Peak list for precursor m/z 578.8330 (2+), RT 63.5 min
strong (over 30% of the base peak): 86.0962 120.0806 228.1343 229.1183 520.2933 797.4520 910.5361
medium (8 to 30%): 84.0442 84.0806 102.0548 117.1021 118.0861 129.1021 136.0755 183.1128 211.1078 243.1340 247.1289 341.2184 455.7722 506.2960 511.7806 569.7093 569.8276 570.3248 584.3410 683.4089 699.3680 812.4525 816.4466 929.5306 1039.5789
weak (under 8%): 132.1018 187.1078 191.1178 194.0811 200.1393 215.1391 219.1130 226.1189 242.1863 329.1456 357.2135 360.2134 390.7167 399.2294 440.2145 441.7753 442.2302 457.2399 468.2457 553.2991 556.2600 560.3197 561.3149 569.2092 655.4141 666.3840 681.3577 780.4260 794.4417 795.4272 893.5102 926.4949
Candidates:
* VQIKDVNLEV [0.99]
Elemental formula: C51H89N13O17 | Error: +1.3 ppm | Bonds covered: 7 of 9 | Protein match: N-myc-interactor (NMI, Q13287) | Observed mass: 1155.651 Da | Residues the ladder does not order: V1-Q2, K4-D5
Fragment assignments: imm. E-H2O 84.04; imm. K-NH3 84.08; imm. L/I 86.10; imm. E 102.05; y1 118.09; a2 200.14; b2-NH3 211.11; int LE-CO 215.14; b2 228.13; y2-H2O 229.12; int IK 242.19; int LE 243.13; y2 247.13; int DVN 329.15; b3 341.22; int IKD 357.21; y3 360.21; b7-NH3^2 390.72; b7^2 399.23; int DVNL 442.23; b8^2 455.77; int KDVN 457.24; b9-NH3^2 511.78; b9^2 520.29; precursor-H2O^2 569.83; precursor-NH3^2 570.32; b5 584.34; a6 655.41; b6-NH3 666.38; b6 683.41; b7-NH3 780.43; b7 797.45; y7 816.45; b8-NH3 893.51; b8 910.54; y8 929.53; b9 1039.58

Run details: The analysed material came from Homo sapiens. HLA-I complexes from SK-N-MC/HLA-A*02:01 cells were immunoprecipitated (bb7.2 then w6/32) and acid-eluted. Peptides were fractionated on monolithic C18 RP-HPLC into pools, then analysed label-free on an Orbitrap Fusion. The sample: run type: fraction series; strain: SK-N-MC expressing HLA-A*02:01; material: cells; health: Ewing sarcoma; treatment: interferon gamma; dose: 100 IU/mL; time: 24 h; extract: HLA class I peptides (bb7.2 immunoprecipitation); fraction: 10. The peptides were measured without protease digestion. Instrument: Orbitrap Fusion; fragmentation: HCD.